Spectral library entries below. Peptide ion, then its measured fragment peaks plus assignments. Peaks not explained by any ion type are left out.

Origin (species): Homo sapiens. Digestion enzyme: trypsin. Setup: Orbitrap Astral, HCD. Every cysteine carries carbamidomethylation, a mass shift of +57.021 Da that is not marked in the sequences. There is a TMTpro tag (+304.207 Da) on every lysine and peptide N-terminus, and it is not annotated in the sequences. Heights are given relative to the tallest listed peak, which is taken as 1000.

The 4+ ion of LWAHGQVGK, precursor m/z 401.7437
110.071 (1000) "imm H"
159.091 (243) "imm W"
305.212 (434) "whole tag"
310.521 (722) "y6+++"
390.302 (156) "a1"
418.300 (657) "b1"
451.320 (200) "y1"
456.763 (170) "y6-NH3++"
500.795 (196) "y7++"
604.375 (217) "b2"
647.427 (237) "a3"
675.423 (244) "b3"
Match probability: 0.90